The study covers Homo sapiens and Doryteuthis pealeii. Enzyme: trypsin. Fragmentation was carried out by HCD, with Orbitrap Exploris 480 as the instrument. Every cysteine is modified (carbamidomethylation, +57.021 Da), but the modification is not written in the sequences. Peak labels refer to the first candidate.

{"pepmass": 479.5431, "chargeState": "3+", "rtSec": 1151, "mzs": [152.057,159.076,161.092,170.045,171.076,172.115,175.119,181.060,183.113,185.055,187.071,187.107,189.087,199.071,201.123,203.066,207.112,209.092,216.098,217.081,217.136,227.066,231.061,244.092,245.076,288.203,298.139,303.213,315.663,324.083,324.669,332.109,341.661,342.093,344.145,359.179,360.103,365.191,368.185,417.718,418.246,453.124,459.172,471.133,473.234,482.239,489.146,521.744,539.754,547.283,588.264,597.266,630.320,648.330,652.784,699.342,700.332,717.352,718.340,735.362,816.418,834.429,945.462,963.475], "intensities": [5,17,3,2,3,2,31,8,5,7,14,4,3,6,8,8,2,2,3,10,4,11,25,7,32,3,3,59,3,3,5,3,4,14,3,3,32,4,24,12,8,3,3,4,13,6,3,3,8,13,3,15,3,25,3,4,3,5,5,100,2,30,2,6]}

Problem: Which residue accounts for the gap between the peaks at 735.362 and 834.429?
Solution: Observed 99.067, residue mass 99.068, matched to valine (V).

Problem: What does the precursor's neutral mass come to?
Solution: With 1.00728 as the proton mass, (m/z − 1.00728) × 3 = 1435.607 Da.

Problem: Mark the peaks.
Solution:
159.076 internal-GE-CO
161.092 internal-ST-CO
171.076 internal-ST-H2O
175.119 y1
187.071 internal-GE
187.107 internal-VS
189.087 internal-ST
203.066 internal-DD-CO
216.098 a3
217.081 internal-ED-CO
227.066 internal-ED-H2O
231.061 internal-DD
244.092 b3
245.076 internal-ED
303.213 y2
315.663 y5-H2O^2+
324.669 y5^2+
342.093 internal-EDD-H2O
344.145 internal-DEV
359.179 y6-H2O^2+
360.103 internal-EDD
368.185 y6^2+
417.718 y7^2+
459.172 internal-DDEV
473.234 y8-H2O^2+
482.239 y8^2+
489.146 internal-EDDE
539.754 y9^2+
547.283 y4
588.264 y10-H2O^2+
597.266 y10^2+
630.320 y5-H2O
648.330 y5
652.784 y11-H2O^2+
717.352 y6-H2O
718.340 y6-NH3
735.362 y6
816.418 y7-H2O
834.429 y7
945.462 y8-H2O
963.475 y8

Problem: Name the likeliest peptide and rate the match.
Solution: GGEDDEVSTEDKR, 0.99

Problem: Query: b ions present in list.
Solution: b3.

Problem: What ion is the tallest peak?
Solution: mz=735.362; ion=y6; description=the last 6 residues (STEDKR), charge 1+